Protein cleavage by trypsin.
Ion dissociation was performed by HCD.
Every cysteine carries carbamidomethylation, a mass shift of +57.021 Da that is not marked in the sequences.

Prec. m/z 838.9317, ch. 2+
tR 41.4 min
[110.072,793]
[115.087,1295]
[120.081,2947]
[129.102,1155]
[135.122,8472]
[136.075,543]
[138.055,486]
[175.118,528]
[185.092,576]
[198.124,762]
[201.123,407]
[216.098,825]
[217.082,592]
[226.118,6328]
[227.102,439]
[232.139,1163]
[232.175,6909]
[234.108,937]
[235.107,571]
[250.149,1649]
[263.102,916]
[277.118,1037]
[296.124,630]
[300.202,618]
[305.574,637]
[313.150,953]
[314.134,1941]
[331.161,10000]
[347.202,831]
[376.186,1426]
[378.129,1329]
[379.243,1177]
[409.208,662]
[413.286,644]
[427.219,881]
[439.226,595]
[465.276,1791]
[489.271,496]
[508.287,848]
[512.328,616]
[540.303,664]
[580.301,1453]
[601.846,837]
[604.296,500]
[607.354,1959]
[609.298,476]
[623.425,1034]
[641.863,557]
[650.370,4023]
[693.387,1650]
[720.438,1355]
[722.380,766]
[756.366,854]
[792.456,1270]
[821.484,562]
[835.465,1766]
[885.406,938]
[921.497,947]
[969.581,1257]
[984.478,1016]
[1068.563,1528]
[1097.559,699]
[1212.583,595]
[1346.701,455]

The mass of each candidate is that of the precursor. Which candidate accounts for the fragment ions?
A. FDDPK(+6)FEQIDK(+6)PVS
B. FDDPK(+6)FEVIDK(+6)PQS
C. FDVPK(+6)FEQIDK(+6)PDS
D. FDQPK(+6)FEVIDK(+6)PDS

B - FDDPK(+6)FEVIDK(+6)PQS. Matched b and y ion counts: 10 for A, 20 for B, 1 for C and 1 for D.

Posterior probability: 0.99
Fragment matches:
331.161  y3
232.175  internal PK(+6)
226.118  internal PQ
650.370  y11 2+
120.081  F immonium
607.354  internal PK(+6)FEV
314.134  y3-NH3
465.276  y4
693.387  y6
250.149  internal DK(+6)
1068.563  y9
580.301  y5
376.186  internal FEV
720.438  internal PK(+6)FEVI
378.129  b3
792.456  y7
379.243  internal PK(+6)F
277.118  internal FE
984.478  b8
313.150  y3-H2O
921.497  y8
885.406  b7
234.108  y2
263.102  b2
756.366  b6
508.287  internal PK(+6)FE
601.846  y10 2+
347.202  internal DPK(+6)
216.098  y2-H2O
722.380  b12 2+
198.124  internal PQ-CO
1097.559  b9
1212.583  b10
217.082  y2-NH3
235.107  a2
641.863  y11-NH3 2+
489.271  internal FEVI
609.298  b5
1346.701  b11